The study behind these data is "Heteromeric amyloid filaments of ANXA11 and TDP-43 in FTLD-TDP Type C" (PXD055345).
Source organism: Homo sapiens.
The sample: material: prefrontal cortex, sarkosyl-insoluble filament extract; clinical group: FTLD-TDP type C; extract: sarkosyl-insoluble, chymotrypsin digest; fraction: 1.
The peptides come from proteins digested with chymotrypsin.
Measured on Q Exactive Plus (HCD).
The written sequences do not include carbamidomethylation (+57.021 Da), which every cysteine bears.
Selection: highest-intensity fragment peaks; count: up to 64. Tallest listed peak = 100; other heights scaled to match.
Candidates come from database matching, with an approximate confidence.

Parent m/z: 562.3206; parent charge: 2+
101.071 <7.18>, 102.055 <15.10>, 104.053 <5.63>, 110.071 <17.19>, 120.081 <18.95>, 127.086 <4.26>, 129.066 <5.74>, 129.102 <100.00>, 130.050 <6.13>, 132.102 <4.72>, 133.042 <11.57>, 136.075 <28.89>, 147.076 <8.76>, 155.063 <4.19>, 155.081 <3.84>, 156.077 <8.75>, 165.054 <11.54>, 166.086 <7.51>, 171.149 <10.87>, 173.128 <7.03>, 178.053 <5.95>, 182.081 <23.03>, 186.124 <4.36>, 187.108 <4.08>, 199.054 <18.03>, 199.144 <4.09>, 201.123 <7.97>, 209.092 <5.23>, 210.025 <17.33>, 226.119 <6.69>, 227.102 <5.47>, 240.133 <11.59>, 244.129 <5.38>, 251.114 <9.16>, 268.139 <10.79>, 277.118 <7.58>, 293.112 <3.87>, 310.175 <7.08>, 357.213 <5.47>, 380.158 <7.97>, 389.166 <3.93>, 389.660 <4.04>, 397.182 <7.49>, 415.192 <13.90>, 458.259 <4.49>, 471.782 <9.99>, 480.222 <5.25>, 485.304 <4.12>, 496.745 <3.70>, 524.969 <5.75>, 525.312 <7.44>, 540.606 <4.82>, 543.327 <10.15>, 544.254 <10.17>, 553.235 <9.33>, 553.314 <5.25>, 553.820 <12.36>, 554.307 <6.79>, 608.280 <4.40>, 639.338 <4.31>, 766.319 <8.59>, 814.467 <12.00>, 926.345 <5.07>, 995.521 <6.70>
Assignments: 102.06 is E immonium, 136.08 is Y immonium, 182.08 is y1, 226.12 is b2-H2O, 227.10 is b2-NH3, 244.13 is b2, 268.14 is y4-NH3(2+), 310.18 is y2, 357.21 is b3, 458.26 is internal KSLE, 471.78 is b8(2+), 485.30 is b4, 553.31 is precursor-H2O(2+), 639.34 is y5, 814.47 is b7
Match: KDIKSLEKY
Match confidence: very high
Elemental formula: C51H86N12O16
Monoisotopic mass: 1122.6285 Da
Bond coverage: 5 of 8
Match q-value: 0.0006
Organism: Homo sapiens
Precursor neutral mass: 1122.627 Da